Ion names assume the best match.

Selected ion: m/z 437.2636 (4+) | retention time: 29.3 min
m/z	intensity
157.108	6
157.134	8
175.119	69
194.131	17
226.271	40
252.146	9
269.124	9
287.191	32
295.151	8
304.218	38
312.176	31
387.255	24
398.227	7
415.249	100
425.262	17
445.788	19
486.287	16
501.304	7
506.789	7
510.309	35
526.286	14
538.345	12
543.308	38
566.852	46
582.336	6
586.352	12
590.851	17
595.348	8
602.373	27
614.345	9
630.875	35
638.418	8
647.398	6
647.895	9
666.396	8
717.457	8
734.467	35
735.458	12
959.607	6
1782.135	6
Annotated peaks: y1 +R at 175.119 | y2 +H at 312.176 | y3 +I at 425.262 | y4 +L at 538.345 | y6 +PV at 734.467 | y7²⁺ +R at 445.788 | y8²⁺ +E at 510.309 | y9²⁺ +L at 566.852 | y10²⁺ +A at 602.373 | y11²⁺ +G at 630.875 | y12²⁺ +A at 666.396 | b1 +[+229.1629]-G at 287.191 | b2 +Q at 415.249 | b3 +A at 486.287 | b4 +G at 543.308 | b5 +A at 614.345 | b8²⁺ +LER at 506.789 | y1-H2O at 157.108 | y2-NH3 at 295.151 | y8-H2O²⁺ at 501.304 | b2-NH3 at 398.227 | b4-NH3 at 526.286 | a2 at 387.255 | a5 at 586.352
Candidate peptides: {"[+229.1629]-GQAGALERPVLIHR": "99%"}
Modifications: a TMT 6/10/11-plex tag on the N-terminus; Calculated mass: 1745.0263 Da; Error: -0.6 ppm; Explained intensity: 75%; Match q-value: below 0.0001; Source protein: Threonine--tRNA ligase, mitochondrial (TARS2, Q9BW92); Observed mass: 1745.025 Da; Order not shown by the fragments: P9-V10

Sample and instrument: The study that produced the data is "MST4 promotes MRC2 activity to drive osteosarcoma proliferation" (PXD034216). Sampled organism(s): Homo sapiens. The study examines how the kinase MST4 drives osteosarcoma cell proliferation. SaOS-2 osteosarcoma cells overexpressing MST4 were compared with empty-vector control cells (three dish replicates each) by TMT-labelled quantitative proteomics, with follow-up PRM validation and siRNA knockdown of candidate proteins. Experimental condition: strain: SaOS-2; material: osteosarcoma cells; tmt mix: MST4 overexpression and empty vector control, three replicates each. Proteins were proteolysed with trypsin. Spectra from Orbitrap Fusion, fragmentation method HCD.